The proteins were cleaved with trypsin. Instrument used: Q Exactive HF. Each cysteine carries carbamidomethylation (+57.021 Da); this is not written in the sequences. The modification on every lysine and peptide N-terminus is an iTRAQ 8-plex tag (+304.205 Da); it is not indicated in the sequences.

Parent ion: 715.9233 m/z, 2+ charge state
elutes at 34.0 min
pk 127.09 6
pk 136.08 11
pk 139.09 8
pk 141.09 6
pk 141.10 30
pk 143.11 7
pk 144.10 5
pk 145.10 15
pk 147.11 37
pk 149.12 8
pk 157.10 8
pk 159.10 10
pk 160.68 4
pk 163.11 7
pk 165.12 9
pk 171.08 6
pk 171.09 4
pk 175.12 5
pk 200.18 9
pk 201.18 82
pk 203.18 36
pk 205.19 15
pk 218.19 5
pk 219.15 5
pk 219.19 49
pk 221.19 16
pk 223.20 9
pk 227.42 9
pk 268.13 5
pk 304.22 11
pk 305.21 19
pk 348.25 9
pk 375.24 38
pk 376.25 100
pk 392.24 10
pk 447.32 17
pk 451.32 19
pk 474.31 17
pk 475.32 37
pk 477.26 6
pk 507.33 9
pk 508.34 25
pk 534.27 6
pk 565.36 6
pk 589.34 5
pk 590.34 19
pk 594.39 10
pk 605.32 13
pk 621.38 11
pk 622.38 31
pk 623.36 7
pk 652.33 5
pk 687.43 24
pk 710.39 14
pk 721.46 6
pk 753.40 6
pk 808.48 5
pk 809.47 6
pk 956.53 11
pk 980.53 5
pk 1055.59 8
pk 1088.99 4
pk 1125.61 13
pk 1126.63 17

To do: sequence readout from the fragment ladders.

A neutral mass of 1429.832 Da follows from the precursor at m/z 715.9233 with charge 2+.

Starting from water plus a proton (19.018), the y series reads from the C-terminus:
y1 451.32: +432.30 = K(+304.21)
y2 508.34: +57.02 = G
y3 623.36: +115.02 = D
y4 710.39: +87.03 = S
y5 809.47: +99.08 = V
y6 956.53: +147.06 = F
y7 1055.59: +99.06 = V
From the last y ion to the intact peptide (MH+): 375.25 = A with the terminal +304.21

The b ladder begins at 1.007 (a proton) and is read from the N-terminus:
b1 376.25: +375.24 = A with the terminal +304.21
b2 475.32: +99.07 = V
b3 622.38: +147.06 = F
b4 721.46: +99.08 = V
b5 808.48: +87.02 = S
b7 980.53: +172.05 = a gap, perhaps D + G
From the last b ion to the whole peptide (MH+, less water): 432.30 = K(+304.21)

The sequence assigned to this spectrum is AVFVSDGK, and its computed mass is 1429.839 Da.

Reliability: 99%
Fragment matches:
451.32 y1
508.34 y2
623.36 y3
710.39 y4
809.47 y5
956.53 y6
1055.59 y7
376.25 b1
475.32 b2
622.38 b3
721.46 b4
808.48 b5
980.53 b7
348.25 a1
447.32 a2
594.39 a3
305.21 whole tag